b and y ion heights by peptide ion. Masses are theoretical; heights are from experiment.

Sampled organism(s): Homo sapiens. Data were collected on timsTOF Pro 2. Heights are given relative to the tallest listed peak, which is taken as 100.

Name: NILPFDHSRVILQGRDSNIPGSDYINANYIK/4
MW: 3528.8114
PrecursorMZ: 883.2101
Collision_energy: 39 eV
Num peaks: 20
228.134 88 b2
341.218 96 b3
438.271 61 b4
537.303 94 y4
590.317 73 b10^2
608.340 79 y5
646.859 100 b11^2
677.836 98 y12^2
700.366 66 b6
722.383 52 y6
835.467 51 y7
931.505 66 b16^2
998.531 37 y8
1032.043 59 b18^2
1088.585 71 b19^2
1113.557 32 y9
1119.561 30 y20^2
1200.589 68 y10
1266.651 98 b23^2
1354.664 50 y12

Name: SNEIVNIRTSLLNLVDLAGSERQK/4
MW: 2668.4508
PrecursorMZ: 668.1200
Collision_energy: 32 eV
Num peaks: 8
331.125 77 b3
388.206 100 y7^2
608.338 90 y11^2
704.369 65 y6
721.902 38 y13^2
770.404 8 b7
1003.517 42 y9
1215.669 52 y11

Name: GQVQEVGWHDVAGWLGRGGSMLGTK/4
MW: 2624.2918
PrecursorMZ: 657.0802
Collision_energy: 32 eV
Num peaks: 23
248.160 64 y2
285.156 73 b3
305.182 61 y3
413.214 69 b4
542.257 50 b5
549.307 80 y5
618.294 94 b11^2
631.837 56 y12^2
636.339 82 y6
660.348 22 y13^2
745.401 71 y15^2
775.363 99 b14^2
802.914 63 y16^2
871.444 62 y17^2
884.426 54 b8
964.483 66 y18^2
992.994 47 y19^2
995.488 81 b19^2
1021.485 67 b9
1042.528 34 y20^2
1107.050 100 y21^2
1235.580 41 b11
1319.689 27 y13

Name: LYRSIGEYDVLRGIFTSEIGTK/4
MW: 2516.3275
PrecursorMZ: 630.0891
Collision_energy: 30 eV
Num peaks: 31
305.182 37 y3
368.198 61 y7^2
410.222 26 b7^2
418.266 12 y4
441.732 69 y8^2
491.753 39 b8^2
520.288 79 b4
547.309 36 y5
549.267 22 b9^2
604.835 52 y11^2
633.372 43 b5
634.341 35 y6
661.377 50 y12^2
690.393 68 b6
710.912 70 y13^2
733.394 45 b12^2
735.388 57 y7
761.904 61 b13^2
768.425 81 y14^2
818.446 81 b14^2
819.436 76 b7
849.957 100 y15^2
882.457 35 y8
891.981 35 b15^2
914.478 53 y16^2
942.989 60 y17^2
982.499 17 b8
986.020 34 b17^2
1050.542 32 b18^2
1052.562 40 y10
1097.526 30 b9

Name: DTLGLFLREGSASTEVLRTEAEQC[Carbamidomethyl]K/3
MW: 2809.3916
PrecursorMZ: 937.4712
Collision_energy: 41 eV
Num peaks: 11
435.202 97 y3
564.245 67 y4
617.316 57 y10^2
635.282 100 y5
865.372 77 y7
973.521 87 b18^2
1188.606 81 b22^2
1241.124 66 y22^2
1252.635 52 b23^2
1463.716 76 y12
1550.748 20 y13

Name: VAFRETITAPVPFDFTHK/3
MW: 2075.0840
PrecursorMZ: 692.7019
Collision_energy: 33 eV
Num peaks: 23
284.172 31 y2
446.222 59 y7^2
474.282 19 b4
532.288 40 y4
543.801 39 b10^2
544.282 51 y9^2
579.801 47 y10^2
593.335 51 b11^2
647.315 20 y5
794.383 14 y6
817.457 49 b7
891.436 100 y7
896.967 29 b16^2
918.504 31 b8
953.497 21 y16^2
965.497 38 b17^2
989.541 42 b9
990.504 11 y8
1086.594 23 b10
1087.557 43 y9
1158.594 12 y10
1185.663 35 b11
1259.642 30 y11

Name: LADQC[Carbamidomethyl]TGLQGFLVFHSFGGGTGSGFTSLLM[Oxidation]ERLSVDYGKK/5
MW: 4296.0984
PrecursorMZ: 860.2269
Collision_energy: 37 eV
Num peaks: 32
428.214 50 b4
495.293 89 y4
533.306 47 y9^2
588.245 78 b5
610.320 71 y5
671.345 63 y11^2
689.292 63 b6
709.388 32 y6
727.887 48 y12^2
746.314 21 b7
784.429 92 y13^2
827.945 85 y14^2
844.417 53 b15^2
859.398 59 b8
878.469 100 y15^2
952.003 96 y16^2
980.514 63 y17^2
987.456 21 b9
989.978 44 b18^2
1018.488 30 b19^2
1024.030 44 y18^2
1044.478 33 b10
1046.999 92 b20^2
1052.541 76 y19^2
1065.605 33 y9
1097.523 54 b21^2
1103.065 47 y20^2
1160.086 51 y22^2
1169.550 92 b23^2
1191.546 24 b11
1198.060 44 b24^2
1304.630 25 b12

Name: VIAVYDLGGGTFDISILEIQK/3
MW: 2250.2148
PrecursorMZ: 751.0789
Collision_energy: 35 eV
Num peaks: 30
213.160 27 b2
275.171 23 y2
284.197 30 b3
383.265 29 b4
388.255 10 y3
472.295 21 y8^2
517.298 62 y4
546.329 17 b5
630.382 49 y5
653.866 20 y11^2
661.356 29 b6
739.398 9 y14^2
743.466 33 y6
774.440 28 b7
795.940 8 y15^2
830.498 100 y7
831.461 17 b8
853.454 24 y16^2
888.483 16 b9
934.986 30 y17^2
943.582 28 y8
945.504 33 b10
1046.552 20 b11
1058.609 31 y9
1205.678 15 y10
1306.725 8 y11
1308.647 12 b13
1363.747 17 y12
1421.731 8 b14
1590.874 5 y15

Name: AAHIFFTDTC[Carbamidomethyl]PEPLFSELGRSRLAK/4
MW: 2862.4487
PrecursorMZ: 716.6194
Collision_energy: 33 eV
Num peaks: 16
280.140 78 b3
450.791 56 y8^2
502.745 100 b9^2
540.293 44 b5
632.362 94 y11^2
687.361 67 b6
737.430 99 y13^2
788.409 47 b7
801.952 89 y14^2
850.478 73 y15^2
903.436 59 b8
930.493 49 y16^2
1004.484 24 b9
1038.531 45 y18^2
1164.514 48 b10
1390.610 45 b12

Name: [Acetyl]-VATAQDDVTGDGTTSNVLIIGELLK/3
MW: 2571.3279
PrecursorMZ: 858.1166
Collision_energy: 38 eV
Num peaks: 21
373.281 36 y3
502.324 43 y4
559.345 58 y5
650.398 89 y12^2
672.429 66 y6
743.321 64 b7
785.513 62 y7
815.457 53 y16^2
842.389 47 b8
865.980 66 y17^2
898.597 100 y8
943.437 19 b9
997.666 47 y9
1000.458 66 b10
1030.542 56 y20^2
1094.571 32 y21^2
1111.708 35 y10
1198.741 41 y11
1273.554 16 b13
1299.788 41 y12
1457.857 30 y14

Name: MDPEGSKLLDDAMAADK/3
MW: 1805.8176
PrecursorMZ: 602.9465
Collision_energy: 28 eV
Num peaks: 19
247.075 34 b2
262.140 3 y2
404.214 29 y4
429.705 36 b8^2
473.170 21 b4
486.247 24 b9^2
535.254 53 y5
606.292 30 y6
617.224 30 b6
639.324 42 y12^2
667.835 35 y13^2
721.319 25 y7
732.356 54 y14^2
780.882 100 y15^2
836.345 26 y8
838.396 39 y16^2
858.403 23 b8
949.430 28 y9
1062.514 13 y10